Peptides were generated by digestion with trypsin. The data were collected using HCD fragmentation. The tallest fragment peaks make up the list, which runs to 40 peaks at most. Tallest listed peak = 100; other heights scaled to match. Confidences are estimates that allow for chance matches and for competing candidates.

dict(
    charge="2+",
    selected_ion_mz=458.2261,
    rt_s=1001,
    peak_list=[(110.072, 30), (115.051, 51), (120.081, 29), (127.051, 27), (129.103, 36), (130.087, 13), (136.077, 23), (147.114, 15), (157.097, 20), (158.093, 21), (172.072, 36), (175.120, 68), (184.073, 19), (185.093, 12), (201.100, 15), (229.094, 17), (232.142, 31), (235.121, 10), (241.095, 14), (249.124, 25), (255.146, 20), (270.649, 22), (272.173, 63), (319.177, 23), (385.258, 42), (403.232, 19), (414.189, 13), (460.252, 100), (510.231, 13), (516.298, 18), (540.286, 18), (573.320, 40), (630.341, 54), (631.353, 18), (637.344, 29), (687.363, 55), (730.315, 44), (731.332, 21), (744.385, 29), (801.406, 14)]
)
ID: GGGGGGGMLPR 0.99
Molecular formula: C36H62N14O12S | Monoisotopic mass: 914.4392 Da | Precursor error: -1.7 ppm | Share of listed intensity explained: 47% | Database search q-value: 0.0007 | Measured neutral mass: 914.438 Da | Order not fixed by the main ion series: none
Peak labels: 175.120 [y1+], 272.173 [y2+], 687.363 [y7+], 630.341 [y6+], 115.051 [b2+], 385.258 [y3+], 573.320 [y5+], 172.072 [b3+], 744.385 [y8+], 158.093 [y1-NH3+], 255.146 [y2-NH3+], 516.298 [y4+], 229.094 [b4+], 201.100 [a4+], 801.406 [y9+]